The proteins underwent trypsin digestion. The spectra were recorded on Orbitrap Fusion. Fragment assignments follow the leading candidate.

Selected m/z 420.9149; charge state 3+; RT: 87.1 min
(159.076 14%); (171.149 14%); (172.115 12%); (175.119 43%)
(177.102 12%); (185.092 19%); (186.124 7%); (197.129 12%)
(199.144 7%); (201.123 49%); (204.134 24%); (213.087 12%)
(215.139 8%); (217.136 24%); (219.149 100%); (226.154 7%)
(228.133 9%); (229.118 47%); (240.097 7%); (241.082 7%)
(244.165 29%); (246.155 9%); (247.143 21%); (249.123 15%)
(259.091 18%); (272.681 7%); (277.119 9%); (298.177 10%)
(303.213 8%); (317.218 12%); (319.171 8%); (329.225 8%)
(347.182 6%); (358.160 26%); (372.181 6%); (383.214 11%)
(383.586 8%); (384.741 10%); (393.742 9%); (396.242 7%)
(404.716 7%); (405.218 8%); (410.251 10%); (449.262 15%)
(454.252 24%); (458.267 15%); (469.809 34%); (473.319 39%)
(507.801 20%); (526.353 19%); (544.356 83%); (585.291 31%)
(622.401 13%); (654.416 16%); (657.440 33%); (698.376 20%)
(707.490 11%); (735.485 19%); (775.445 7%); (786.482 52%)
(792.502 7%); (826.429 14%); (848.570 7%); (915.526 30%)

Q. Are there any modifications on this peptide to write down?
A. Nope.

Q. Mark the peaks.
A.
- internal VV-CO, 171.149
- y1, 175.119
- internal VV, 199.144
- internal VE-CO, 201.123
- a2, 219.149
- internal VE, 229.118
- internal EE-H2O, 241.082
- b2, 247.143
- internal EE, 259.091
- y5 2+, 272.681
- y2, 303.213
- y6 2+, 329.225
- internal VEE, 358.160
- y7-H2O 2+, 384.741
- y7 2+, 393.742
- y8-H2O 2+, 449.262
- y8 2+, 458.267
- y4, 473.319
- y9 2+, 507.801
- y5, 544.356
- y6, 657.440
- y7, 786.482
- y8, 915.526

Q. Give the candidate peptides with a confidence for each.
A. FVVEEIAGLKR
Confidence: secure, 99%

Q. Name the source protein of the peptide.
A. ABC transporter, permease protein (SPO1496, Q5LTB8, Ruegeria pomeroyi), residues 255 to 265.

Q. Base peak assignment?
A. m/z 219.149, ion a2, the first 2 residues (FV), charge 1+, minus CO.

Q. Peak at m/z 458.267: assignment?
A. That's y8 2+ at m/z 458.267, in other words the last 8 residues (EEIAGLKR), charge 2+.

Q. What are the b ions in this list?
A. b2.